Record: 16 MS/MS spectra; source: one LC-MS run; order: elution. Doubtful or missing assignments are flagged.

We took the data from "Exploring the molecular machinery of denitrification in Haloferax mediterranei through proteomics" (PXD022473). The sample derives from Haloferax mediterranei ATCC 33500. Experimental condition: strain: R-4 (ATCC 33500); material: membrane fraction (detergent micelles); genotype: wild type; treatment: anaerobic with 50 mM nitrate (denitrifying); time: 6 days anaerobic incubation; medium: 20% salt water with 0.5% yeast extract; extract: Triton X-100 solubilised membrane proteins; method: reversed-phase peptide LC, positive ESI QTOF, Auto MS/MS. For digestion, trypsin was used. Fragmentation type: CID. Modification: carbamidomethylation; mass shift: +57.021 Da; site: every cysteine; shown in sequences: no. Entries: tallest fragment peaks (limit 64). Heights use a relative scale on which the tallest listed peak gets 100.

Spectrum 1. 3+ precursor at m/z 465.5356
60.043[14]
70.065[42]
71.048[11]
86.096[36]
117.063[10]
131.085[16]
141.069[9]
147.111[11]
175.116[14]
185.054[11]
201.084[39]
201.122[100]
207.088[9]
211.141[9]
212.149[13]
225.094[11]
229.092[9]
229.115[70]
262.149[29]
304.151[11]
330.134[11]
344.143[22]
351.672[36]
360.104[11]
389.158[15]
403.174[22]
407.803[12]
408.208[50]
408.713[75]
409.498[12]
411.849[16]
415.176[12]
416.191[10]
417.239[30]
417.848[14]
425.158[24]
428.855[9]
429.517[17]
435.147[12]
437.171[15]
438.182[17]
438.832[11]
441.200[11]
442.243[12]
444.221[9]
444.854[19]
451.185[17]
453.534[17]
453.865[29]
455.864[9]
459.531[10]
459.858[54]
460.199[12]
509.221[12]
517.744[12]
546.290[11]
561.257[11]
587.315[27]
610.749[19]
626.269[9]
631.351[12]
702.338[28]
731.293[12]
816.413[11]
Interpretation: unknown

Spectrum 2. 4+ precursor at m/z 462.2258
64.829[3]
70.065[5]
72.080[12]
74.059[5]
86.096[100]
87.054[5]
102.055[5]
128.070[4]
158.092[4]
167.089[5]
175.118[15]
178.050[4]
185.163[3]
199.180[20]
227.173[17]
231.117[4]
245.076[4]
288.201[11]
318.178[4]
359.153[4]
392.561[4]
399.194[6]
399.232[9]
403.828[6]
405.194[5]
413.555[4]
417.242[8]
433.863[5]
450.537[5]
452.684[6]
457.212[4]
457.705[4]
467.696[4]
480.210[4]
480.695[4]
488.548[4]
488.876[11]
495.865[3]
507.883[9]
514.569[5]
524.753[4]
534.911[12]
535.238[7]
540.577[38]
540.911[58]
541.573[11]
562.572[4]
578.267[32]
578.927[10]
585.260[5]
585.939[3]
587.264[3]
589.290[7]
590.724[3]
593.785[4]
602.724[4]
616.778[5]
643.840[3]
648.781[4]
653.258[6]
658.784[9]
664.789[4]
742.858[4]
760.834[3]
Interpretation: LLVGHGAGISENAGDELR plus a calcium ion in place of two protons (+37.947 Da), site not determined
Confidence: 0.90
Peak labels: y1 = 175.12; y2 = 288.20; y3 = 417.24; y5 = 589.29; y14+++ = 488.55; y15++ = 760.83; y16+++ = 540.58; y17+++ = 578.27; b2 = 227.17; b12++ = 593.79; y1-NH3 = 158.09; y3-H2O = 399.23; b12-NH3++ = 585.26; a2 = 199.18; int(DE) = 245.08; Imm-V = 72.08; Imm-L/I = 86.10; Imm-N = 87.05; Imm-E = 102.06; y16+++ 13C = 540.91

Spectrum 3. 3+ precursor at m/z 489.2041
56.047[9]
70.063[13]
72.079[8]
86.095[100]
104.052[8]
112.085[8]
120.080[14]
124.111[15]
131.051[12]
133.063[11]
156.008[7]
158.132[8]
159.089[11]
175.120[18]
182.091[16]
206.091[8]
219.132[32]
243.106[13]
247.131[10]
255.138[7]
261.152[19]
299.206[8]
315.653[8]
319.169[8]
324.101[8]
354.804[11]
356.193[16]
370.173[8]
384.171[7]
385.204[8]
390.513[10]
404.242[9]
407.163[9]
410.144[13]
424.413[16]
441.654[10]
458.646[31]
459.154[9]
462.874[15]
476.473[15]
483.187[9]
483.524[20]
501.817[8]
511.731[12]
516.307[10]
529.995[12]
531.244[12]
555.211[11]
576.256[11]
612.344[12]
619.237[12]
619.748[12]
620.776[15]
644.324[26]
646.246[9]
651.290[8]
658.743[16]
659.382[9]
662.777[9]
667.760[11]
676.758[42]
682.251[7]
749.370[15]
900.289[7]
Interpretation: IDQDYQDIFDR and a calcium ion in place of two protons (+37.947 Da), position not fixed by the fragments
Confidence: 0.30
Other contenders: other, 0.70
Peak labels: y1 = 175.12; y8++ = 555.21; y9++ = 619.24; y10++ = 676.76; y10-H2O++ = 667.76; precursor-NH3+++ = 483.52; Imm-L/I = 86.10; Imm-F = 120.08

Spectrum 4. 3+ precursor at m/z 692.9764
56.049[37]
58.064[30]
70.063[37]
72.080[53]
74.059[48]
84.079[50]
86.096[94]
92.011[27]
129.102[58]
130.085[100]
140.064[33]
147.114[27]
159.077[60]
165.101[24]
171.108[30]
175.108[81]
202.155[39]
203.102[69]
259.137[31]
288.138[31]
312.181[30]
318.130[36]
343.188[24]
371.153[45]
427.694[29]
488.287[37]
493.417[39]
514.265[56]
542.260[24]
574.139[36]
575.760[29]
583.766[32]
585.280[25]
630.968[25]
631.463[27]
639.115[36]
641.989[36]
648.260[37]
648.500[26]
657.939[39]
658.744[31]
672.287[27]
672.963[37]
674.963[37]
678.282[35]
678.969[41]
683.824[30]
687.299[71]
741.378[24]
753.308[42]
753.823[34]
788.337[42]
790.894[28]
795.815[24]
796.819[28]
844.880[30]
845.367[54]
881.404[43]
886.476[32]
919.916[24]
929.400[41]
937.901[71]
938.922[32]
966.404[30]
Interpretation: TTDALASAIGEGYGEDGGNIK + a calcium ion in place of two protons (+37.947 Da) (site open)
Confidence: 0.35
Other contenders: other, 0.65
Peak labels: y1 = 147.11; y5 = 488.29; y16++ = 788.34; y17++ = 844.88; y19++ = 937.90; b2 = 203.10; b3 = 318.13; y1-H2O = 129.10; y1-NH3 = 130.09; y19-NH3++ = 929.40; b4-H2O = 371.15; a2 = 175.11; precursor-NH3+++ = 687.30; Imm-L/I = 86.10

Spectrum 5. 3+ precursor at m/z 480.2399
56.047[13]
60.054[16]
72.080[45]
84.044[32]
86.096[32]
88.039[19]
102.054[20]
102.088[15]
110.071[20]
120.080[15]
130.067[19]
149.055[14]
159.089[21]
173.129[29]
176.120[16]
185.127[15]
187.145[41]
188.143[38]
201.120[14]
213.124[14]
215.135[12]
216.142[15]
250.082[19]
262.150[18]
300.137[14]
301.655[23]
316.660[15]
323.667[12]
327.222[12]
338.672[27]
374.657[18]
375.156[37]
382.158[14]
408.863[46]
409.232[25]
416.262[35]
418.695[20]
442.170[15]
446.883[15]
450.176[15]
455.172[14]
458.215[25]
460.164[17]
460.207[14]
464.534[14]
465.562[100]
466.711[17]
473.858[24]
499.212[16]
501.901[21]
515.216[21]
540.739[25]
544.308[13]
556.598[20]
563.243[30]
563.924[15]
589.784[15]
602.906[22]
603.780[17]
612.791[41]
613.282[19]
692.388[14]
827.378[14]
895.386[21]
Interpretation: no confident match

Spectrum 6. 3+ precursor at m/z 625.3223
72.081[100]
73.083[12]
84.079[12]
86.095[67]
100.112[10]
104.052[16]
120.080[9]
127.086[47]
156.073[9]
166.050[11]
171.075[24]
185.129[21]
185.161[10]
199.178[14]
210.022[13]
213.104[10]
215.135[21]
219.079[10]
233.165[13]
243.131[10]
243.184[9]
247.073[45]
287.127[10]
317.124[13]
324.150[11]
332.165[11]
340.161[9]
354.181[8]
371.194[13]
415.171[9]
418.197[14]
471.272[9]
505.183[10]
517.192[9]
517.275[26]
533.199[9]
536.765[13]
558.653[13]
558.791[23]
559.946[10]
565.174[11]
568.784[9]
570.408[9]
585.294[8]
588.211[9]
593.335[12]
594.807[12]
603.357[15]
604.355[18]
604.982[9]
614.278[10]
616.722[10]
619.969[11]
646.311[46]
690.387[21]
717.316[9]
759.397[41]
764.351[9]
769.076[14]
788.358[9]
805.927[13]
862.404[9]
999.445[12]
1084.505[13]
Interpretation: DMGQTIAAGK[Carbamyl]VLEVNER
Confidence: 0.90
Calculated mass: 1872.9364 Da; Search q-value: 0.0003
Peak labels: y3 = 418.20; y4 = 517.28; y5 = 646.31; y6 = 759.40; b2 = 247.07; b5 = 533.20; b7 = 717.32; b8 = 788.36; y6-H2O++ = 371.19; y15-NH3++ = 805.93; b10-NH3 = 999.45; a2 = 219.08; int(LE) = 243.13; int(MGQ) = 317.12; Imm-V = 72.08; Imm-L/I = 86.10; Imm-M = 104.05; Imm-V 13C = 73.08

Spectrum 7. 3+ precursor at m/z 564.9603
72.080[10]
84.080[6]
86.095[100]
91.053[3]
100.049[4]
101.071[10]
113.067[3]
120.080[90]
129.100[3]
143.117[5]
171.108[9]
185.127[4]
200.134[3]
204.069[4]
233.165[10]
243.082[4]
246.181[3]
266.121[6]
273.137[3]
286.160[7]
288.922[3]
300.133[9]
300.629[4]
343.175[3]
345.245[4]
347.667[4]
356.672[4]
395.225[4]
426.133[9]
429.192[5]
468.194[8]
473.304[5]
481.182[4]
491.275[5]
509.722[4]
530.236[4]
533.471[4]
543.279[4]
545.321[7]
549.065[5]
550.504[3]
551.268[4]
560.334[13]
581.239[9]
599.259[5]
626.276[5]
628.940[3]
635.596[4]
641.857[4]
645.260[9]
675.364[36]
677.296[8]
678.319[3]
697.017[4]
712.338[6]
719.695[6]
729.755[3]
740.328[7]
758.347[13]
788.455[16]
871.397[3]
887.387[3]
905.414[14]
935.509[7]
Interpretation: GHAYTS[Formyl]LFIDSQVVK
Confidence: 0.85
Other contenders: other, 0.15
Calculated mass: 1691.8519 Da; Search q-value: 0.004
Peak labels: y2 = 246.18; y3 = 345.25; y4 = 473.30; y5 = 560.33; y6 = 675.36; y7 = 788.46; y8 = 935.51; b3 = 266.12; b4 = 429.19; b5 = 530.24; b6 = 645.26; b7 = 758.35; b8 = 905.41; b7-H2O = 740.33; b8-H2O = 887.39; Imm-V = 72.08; Imm-K-NH3 = 84.08; Imm-L/I = 86.10; Imm-Q = 101.07; Imm-F = 120.08

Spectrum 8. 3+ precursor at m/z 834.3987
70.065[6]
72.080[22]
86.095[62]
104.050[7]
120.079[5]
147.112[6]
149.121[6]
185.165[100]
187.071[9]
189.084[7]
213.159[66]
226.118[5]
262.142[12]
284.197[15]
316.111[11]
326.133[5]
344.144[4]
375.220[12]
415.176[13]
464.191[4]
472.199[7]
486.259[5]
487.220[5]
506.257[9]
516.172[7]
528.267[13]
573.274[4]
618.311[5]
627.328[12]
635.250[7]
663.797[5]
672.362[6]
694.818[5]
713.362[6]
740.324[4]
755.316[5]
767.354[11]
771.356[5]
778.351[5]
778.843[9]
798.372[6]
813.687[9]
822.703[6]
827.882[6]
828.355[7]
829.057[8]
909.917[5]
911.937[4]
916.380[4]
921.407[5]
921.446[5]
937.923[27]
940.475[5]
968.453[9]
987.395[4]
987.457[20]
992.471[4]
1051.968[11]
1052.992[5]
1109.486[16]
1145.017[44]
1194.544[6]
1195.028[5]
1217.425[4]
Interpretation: IVADEVGYVPLSEDTQQEMLDK + a sodium ion in place of a proton (+21.982 Da) (site open)
Confidence: 0.90
Peak labels: y1 = 147.11; y2 = 262.14; y3 = 375.22; y4 = 506.26; y8 = 992.47; y13++ = 778.35; y14++ = 827.88; y16++ = 937.92; y17++ = 987.46; y18++ = 1051.97; y19++ = 1109.49; y20++ = 1145.02; y21++ = 1194.54; b2 = 213.16; b3 = 284.20; b5 = 528.27; b6 = 627.33; a2 = 185.17; int(AD) = 187.07; int(ADE) = 316.11; int(DEV-H2O) = 326.13; int(DEV) = 344.14; Imm-P = 70.07; Imm-V = 72.08; Imm-L/I = 86.10

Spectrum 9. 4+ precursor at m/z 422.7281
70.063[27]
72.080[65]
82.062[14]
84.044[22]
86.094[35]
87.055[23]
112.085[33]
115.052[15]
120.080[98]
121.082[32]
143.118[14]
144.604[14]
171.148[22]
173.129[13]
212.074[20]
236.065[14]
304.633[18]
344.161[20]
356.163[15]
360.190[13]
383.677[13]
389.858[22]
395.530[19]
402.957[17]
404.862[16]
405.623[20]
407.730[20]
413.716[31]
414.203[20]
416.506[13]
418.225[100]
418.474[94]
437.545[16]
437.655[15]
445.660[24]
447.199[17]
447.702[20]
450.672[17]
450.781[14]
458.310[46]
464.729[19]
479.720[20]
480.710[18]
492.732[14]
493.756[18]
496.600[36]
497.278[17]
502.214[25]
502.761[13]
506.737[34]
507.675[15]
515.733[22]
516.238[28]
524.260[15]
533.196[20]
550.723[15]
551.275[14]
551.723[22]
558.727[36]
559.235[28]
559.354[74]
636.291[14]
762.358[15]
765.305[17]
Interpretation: no peptide assigned

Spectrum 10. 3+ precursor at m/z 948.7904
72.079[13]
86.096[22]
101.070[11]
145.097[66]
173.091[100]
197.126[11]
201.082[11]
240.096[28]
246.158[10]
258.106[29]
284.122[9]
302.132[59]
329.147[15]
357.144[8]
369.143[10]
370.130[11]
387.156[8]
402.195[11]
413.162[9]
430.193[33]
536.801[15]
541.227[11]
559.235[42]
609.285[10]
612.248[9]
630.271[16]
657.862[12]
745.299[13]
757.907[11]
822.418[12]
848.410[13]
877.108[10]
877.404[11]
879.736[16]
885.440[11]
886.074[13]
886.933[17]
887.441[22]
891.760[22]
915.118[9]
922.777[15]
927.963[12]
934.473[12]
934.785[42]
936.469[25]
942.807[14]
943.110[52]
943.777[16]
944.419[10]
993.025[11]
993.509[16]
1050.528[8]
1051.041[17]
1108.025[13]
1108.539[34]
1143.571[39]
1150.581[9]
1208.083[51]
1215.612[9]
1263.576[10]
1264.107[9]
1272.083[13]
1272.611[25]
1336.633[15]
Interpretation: TAEQEADDIVEEAEAK[Carbamyl]REELVAEAR
Confidence: 0.85
Other contenders: other, 0.15
Calculated mass: 2843.3421 Da; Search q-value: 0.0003
Peak labels: y2 = 246.16; y9++ = 536.80; y11++ = 657.86; y13++ = 757.91; y14++ = 822.42; y15++ = 886.93; y16++ = 936.47; y17++ = 993.03; y18++ = 1050.53; y19++ = 1108.03; y20++ = 1143.57; y21++ = 1208.08; y22+++ = 848.41; y23++ = 1336.63; b2 = 173.09; b3 = 302.13; b4 = 430.19; b5 = 559.24; b6 = 630.27; b7 = 745.30; y16-NH3++ = 927.96; b3-H2O = 284.12; b4-NH3 = 413.16; b5-H2O = 541.23; a2 = 145.10; a4 = 402.20; precursor-NH3+++ = 943.11; int(EQ-H2O) = 240.10; int(EQ) = 258.11; int(AEQ) = 329.15; Imm-V = 72.08; Imm-L/I = 86.10; Imm-Q = 101.07; y15++ 13C = 887.44

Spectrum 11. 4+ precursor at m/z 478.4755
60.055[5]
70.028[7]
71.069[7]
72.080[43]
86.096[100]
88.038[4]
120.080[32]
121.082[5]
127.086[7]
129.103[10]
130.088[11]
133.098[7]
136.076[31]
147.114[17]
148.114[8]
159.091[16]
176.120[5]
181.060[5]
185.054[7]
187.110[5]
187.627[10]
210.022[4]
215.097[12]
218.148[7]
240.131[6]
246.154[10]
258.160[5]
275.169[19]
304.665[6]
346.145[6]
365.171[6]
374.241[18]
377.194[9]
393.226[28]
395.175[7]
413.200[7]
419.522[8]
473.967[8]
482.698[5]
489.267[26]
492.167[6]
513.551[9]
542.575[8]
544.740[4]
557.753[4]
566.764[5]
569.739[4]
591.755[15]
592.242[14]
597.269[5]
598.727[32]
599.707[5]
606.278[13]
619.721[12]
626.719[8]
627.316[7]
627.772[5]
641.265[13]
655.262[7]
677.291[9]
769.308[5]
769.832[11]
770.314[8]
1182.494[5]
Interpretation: VWDDALEDVDLLDVGAK, carrying a calcium ion in place of two protons (+37.947 Da) at an undetermined site
Confidence: 0.40
Other contenders: other, 0.60
Peak labels: y1 = 147.11; y2 = 218.15; y3 = 275.17; y4 = 374.24; y4++ = 187.63; y5 = 489.27; y11++ = 606.28; y1-H2O = 129.10; y1-NH3 = 130.09; y11-H2O++ = 597.27; a2 = 258.16; precursor-H2O++++ = 473.97; Imm-V = 72.08; Imm-L/I = 86.10; Imm-W = 159.09

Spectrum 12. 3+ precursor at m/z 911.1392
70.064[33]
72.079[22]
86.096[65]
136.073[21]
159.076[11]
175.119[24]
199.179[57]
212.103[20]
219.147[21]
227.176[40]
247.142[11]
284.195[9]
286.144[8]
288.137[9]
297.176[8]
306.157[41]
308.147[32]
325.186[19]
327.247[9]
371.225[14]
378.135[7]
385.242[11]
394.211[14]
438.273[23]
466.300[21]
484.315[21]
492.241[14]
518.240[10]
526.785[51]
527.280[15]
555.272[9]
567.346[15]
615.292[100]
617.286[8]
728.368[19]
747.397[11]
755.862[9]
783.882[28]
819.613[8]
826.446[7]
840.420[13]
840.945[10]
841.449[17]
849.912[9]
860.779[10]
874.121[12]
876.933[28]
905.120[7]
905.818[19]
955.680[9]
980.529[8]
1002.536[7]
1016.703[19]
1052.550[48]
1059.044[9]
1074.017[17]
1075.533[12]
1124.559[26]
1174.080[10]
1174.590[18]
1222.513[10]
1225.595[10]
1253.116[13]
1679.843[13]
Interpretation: LIGTVTGEVYPIEDGIPNLLPPDMR + a sodium ion in place of a proton (+21.982 Da) (site open)
Confidence: 0.90
Peak labels: y1 = 175.12; y2 = 306.16; y4 = 518.24; y5 = 615.29; y5++ = 308.15; y6 = 728.37; y7 = 841.45; y9 = 1052.55; y9++ = 526.79; y15++ = 849.91; y19++ = 1074.02; y20++ = 1124.56; y21++ = 1174.08; y23++ = 1253.12; b2 = 227.18; b3 = 284.20; b4 = 385.24; b5 = 484.32; b16 = 1679.84; b5-H2O = 466.30; b6-H2O = 567.35; a2 = 199.18; precursor-H2O+++ = 905.12; int(GT) = 159.08; int(PN) = 212.10; int(IPN) = 325.19; int(IGTV) = 371.23; int(IPNL) = 438.27; Imm-P = 70.06; Imm-V = 72.08; Imm-L/I = 86.10; Imm-Y = 136.07; y21++ 13C = 1174.59

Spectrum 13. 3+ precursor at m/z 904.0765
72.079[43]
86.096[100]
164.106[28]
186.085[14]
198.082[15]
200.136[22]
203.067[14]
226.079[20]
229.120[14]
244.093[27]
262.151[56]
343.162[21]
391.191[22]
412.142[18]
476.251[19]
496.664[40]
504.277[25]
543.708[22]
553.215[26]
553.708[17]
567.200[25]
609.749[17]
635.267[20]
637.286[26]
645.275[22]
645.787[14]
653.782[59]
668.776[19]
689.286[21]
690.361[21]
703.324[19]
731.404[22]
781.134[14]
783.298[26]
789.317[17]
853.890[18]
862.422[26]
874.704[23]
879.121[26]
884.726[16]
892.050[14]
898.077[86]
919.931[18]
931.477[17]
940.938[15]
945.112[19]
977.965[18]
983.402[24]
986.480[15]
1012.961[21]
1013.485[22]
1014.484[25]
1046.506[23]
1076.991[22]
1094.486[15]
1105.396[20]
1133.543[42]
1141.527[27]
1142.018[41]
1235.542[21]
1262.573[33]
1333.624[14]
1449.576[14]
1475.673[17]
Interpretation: QDGQEQADDIIAAAESDAENILESR with a sodium ion in place of a proton (+21.982 Da) (unlocalised)
Confidence: 0.90
Peak labels: y2 = 262.15; y3 = 391.19; y4 = 504.28; y6 = 731.40; y8 = 931.48; y9 = 1046.51; y10 = 1133.54; y11 = 1262.57; y12 = 1333.62; y14 = 1475.67; y17++ = 919.93; y19++ = 1012.96; y20++ = 1076.99; y21++ = 1141.53; b2 = 244.09; b2-H2O = 226.08; b4-NH3 = 412.14; b10-NH3 = 1105.40; precursor-H2O+++ = 898.08; int(AAAE) = 343.16; Imm-L/I = 86.10

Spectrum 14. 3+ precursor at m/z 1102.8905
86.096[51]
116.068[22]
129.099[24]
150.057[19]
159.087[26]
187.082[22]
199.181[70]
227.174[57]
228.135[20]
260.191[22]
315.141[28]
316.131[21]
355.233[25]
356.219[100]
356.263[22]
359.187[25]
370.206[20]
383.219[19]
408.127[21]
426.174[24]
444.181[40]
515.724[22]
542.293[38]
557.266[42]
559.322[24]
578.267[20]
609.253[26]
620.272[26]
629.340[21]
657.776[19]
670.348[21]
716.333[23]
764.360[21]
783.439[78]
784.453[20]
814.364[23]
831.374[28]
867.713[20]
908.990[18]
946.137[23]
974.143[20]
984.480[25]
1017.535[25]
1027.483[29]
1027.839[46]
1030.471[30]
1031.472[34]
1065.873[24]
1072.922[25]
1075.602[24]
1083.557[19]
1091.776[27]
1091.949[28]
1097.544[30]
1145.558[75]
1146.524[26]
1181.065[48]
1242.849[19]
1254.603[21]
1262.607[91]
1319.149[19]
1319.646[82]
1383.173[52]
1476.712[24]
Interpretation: LIEWQIYAPTLESDLALANIAQDEFGHAR and a sodium ion in place of a proton (+21.982 Da), position not fixed by the fragments
Confidence: 0.40
Other contenders: other, 0.60
Peak labels: y3 = 383.22; y6 = 716.33; y7 = 831.37; y9 = 1030.47; y21++ = 1145.56; y22++ = 1181.07; y23++ = 1262.61; y24++ = 1319.15; y25++ = 1383.17; y26+++ = 984.48; b2 = 227.17; b3 = 356.22; b4 = 542.29; b5 = 670.35; b6 = 783.44; b8 = 1017.54; a2 = 199.18; int(NI) = 228.14; int(EW) = 316.13; int(ALAN) = 370.21; Imm-L/I = 86.10; y9 13C = 1031.47

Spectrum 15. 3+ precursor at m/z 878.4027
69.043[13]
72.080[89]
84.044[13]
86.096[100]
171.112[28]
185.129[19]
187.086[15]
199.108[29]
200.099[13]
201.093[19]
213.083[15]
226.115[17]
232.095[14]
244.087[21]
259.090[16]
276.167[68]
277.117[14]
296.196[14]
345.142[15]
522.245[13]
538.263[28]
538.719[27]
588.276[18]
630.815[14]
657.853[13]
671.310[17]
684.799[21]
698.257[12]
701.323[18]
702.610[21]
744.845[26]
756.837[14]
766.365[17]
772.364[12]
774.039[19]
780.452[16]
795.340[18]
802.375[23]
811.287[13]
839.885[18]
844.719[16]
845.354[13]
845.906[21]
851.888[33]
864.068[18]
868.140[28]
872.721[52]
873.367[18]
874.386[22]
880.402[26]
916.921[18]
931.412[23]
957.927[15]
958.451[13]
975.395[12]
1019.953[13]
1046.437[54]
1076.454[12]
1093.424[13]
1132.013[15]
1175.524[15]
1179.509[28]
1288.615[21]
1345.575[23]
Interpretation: TPDGPQTLEDVLAEVDETYFDTR with a sodium ion in place of a proton (+21.982 Da) (unlocalised)
Confidence: 0.90
Peak labels: y2 = 276.17; y4 = 538.26; y5 = 701.32; y6 = 802.38; y7 = 931.41; y8 = 1046.44; y11 = 1345.58; y19++ = 1132.01; y22+++ = 844.72; b2 = 199.11; b10 = 1076.45; b11 = 1175.52; b12 = 1288.62; a2 = 171.11; precursor-NH3+++ = 872.72; int(LA) = 185.13; Imm-V = 72.08; Imm-E-H2O = 84.04; Imm-L/I = 86.10

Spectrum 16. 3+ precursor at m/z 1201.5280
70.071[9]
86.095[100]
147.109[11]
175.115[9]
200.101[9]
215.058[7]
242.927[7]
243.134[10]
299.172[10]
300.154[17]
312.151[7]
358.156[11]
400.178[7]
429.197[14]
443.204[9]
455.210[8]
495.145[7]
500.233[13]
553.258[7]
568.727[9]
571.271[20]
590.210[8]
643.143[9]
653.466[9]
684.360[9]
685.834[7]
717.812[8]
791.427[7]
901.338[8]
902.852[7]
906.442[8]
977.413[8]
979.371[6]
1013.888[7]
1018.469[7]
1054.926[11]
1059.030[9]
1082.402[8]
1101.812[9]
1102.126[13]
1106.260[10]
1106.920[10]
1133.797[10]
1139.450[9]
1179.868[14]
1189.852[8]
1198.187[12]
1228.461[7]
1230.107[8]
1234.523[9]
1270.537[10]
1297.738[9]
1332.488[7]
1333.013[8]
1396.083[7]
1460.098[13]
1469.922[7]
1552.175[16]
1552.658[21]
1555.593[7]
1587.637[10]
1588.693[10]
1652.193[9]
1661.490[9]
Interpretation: ADIEAAIEDVEAVLEDDDASTDELEDVTEDLSK and a calcium ion in place of two protons (+37.947 Da), position not fixed by the fragments
Confidence: 0.40
Other contenders: other, 0.60
Peak labels: y8 = 906.44; y19++ = 1082.40; y26++ = 1460.10; y28++ = 1552.18; y30++ = 1652.19; b3 = 300.15; b4 = 429.20; b5 = 500.23; b6 = 571.27; b7 = 684.36; y9-NH3 = 1018.47; b6-H2O = 553.26; b15-H2O = 1588.69; Imm-L/I = 86.10